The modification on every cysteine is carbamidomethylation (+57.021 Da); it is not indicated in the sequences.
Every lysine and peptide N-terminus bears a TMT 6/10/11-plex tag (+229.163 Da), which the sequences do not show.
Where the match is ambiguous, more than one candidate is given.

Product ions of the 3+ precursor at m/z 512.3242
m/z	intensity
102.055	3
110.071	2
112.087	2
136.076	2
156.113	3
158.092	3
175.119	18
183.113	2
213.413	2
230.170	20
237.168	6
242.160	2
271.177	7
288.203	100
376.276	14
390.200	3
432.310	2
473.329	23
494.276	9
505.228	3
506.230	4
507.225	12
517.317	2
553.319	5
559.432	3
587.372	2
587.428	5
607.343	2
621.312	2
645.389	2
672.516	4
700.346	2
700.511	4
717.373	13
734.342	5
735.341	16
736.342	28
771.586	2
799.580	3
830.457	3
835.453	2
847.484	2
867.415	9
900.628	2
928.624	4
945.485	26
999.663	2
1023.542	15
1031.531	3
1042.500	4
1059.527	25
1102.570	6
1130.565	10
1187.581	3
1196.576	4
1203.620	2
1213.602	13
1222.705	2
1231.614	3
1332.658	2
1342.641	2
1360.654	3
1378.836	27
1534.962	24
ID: KIVEACK
Confidence in the match: good, 90%
Theoretical neutral mass: 1533.9521 Da | Mass error: -0.9 ppm | Matched intensity: 18% | Backbone bonds with an ion: 6 of 6 | Protein: Ubiquitin-like-conjugating enzyme ATG3 (ATG3, Q9NT62) | Residues: 177-183 | Species: Homo sapiens | Observed mass: 1533.951 Da
Peak assignments: parent+ at 1534.96 | cleaved tag at 230.17 | y1+ at 376.28 | b1+ at 587.43 | a2+ at 672.52 | b4+ at 928.62 | b2+ at 700.51 | E immonium at 102.06 | b3+ at 799.58 | a1+ at 559.43 | y3+ at 607.34 | a4+ at 900.63 | a3+ at 771.59 | y5+ at 835.45 | b5+ at 999.66

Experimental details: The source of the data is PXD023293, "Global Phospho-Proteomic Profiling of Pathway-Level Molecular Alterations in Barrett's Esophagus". Derived from Homo sapiens. The sample: material: esophageal biopsy; multiplexed: Barrett's esophagus, paired adjacent normal and non-Barrett's control biopsies. Proteolysis: trypsin. Which instrument? Q Exactive HF-X. Fragments with a clear isotope pattern were recalculated as singly charged ions.